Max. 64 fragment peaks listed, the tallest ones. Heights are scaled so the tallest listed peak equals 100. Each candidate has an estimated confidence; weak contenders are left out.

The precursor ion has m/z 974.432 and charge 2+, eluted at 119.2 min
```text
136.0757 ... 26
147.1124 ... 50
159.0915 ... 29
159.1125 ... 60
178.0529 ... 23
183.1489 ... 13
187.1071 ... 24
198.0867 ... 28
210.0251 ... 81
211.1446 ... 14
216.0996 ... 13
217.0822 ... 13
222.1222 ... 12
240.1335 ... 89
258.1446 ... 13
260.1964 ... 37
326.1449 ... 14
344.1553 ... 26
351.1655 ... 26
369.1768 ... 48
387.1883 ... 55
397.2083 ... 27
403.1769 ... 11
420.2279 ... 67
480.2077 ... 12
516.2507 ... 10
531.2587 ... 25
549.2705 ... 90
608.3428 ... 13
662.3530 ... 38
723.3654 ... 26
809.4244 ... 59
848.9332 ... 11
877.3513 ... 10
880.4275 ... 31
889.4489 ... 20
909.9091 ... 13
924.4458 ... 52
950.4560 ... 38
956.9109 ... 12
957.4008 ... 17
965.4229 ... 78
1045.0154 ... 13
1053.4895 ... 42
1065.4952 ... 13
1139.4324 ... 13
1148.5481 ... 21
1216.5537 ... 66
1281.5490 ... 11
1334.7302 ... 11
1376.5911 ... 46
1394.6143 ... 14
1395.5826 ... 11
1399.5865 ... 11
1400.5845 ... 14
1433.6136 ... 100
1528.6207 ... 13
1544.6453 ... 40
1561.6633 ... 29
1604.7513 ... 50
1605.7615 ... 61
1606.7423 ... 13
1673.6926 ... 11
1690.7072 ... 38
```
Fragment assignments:
* 136.0757 = Imm-Y
* 147.1124 = y1
* 240.1335 = b2-H2O
* 258.1446 = b2
* 260.1964 = y2
* 369.1768 = b3-H2O
* 387.1883 = b3
* 420.2279 = y3
* 516.2507 = internal IEC[+57.0215]L
* 531.2587 = y4-H2O
* 549.2705 = y4
* 662.3530 = y5
* 809.4244 = y6
* 877.3513 = b7-H2O
* 909.9091 = y14++
* 924.4458 = y7
* 965.4229 = p-H2O++
* 1053.4895 = y8
* 1139.4324 = b9
* 1216.5537 = y9
* 1376.5911 = y10
* 1399.5865 = b11
* 1400.5845 = b11 iso1
* 1433.6136 = y11
* 1528.6207 = b12
* 1544.6453 = y12-NH3
* 1561.6633 = y12
* 1673.6926 = y13-NH3
* 1690.7072 = y13
Likeliest peptide: EKEQGC[+57.0215]YEDFIEC[+57.0215]LK, 0.99
Modifications: carbamidomethylation on C6 and carbamidomethylation on C13; Theoretical neutral mass: 1946.8390 Da; Matched intensity: 59%; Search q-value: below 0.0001

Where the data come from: The biological material was derived from Drosophila melanogaster. Sample conditions: material: whole larvae lysate; extract: anti-Myc immunoprecipitation. Proteins were subjected to digestion with trypsin. The spectra were recorded on Q Exactive.